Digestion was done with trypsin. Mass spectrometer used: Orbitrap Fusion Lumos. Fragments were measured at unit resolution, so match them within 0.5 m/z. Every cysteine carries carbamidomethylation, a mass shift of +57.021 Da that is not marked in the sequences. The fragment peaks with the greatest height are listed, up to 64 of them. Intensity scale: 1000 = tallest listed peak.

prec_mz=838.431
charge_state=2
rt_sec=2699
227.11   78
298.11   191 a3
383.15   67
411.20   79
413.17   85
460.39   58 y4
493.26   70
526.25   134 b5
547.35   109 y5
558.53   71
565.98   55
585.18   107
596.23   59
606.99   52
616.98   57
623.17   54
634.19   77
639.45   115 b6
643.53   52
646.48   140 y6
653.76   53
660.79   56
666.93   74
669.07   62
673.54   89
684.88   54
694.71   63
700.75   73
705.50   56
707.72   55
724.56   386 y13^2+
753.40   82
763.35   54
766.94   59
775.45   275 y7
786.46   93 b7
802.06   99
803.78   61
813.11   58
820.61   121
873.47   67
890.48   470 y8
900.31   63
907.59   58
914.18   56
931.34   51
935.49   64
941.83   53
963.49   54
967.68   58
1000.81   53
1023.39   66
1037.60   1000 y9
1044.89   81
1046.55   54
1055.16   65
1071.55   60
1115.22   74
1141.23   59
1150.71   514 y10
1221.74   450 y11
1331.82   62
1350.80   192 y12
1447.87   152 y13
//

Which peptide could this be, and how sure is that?
LDPEALFDEVSALTR 99%

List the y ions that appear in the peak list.
y4, y5, y6, y7, y8, y9, y10, y11, y12 and y13.

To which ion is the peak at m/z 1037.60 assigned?
m/z 1037.60 is assigned as y9, that is, the last 9 residues (FDEVSALTR), charge 1+.

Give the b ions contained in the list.
b5, b6 and b7.

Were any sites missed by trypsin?
Count: 0.